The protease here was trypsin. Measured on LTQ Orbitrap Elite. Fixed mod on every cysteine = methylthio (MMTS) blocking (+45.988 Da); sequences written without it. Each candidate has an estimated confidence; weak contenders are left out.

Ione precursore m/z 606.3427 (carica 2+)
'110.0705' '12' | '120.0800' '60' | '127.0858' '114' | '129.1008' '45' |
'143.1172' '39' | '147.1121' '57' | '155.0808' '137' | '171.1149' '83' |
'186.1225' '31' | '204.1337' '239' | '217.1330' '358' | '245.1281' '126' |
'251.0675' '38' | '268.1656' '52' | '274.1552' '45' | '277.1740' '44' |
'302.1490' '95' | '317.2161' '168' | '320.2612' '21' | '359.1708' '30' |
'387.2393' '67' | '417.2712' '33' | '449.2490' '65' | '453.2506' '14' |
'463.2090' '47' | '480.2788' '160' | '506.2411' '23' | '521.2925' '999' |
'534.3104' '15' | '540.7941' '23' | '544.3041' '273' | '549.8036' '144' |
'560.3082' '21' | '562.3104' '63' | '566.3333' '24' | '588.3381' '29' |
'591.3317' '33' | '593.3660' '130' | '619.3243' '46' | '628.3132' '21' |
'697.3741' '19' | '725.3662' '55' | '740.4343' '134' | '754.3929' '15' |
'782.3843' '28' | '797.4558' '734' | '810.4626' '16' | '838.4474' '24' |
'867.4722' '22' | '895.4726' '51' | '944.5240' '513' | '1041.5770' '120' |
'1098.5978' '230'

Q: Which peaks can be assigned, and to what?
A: y1 147.1121, y2 204.1337, y3 317.2161, y4 480.2788, y5 593.3660, y6 740.4343, y7 797.4558, y8 944.5240, y9 1041.5770, y9 2+ 521.2925, y10 1098.5978, y10 2+ 549.8036, b2 171.1149, b3 268.1656, b6 619.3243, b8 895.4726, y1-H2O 129.1008, y2-H2O 186.1225, a2 143.1172, a6 591.3317, a8 867.4722, int(GP-CO) 127.0858, int(GP) 155.0808, int(PF-CO) 217.1330, int(PF) 245.1281, int(GPF) 302.1490, int(GPFG) 359.1708, int(PFGFLY) 725.3662, F immonium 120.0800

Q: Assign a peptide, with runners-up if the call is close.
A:
- LGPFGFLYLGK - 0.99

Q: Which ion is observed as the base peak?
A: m/z 521.2925 is due to y9 2+, that is, the last 9 residues (PFGFLYLGK), charge 2+.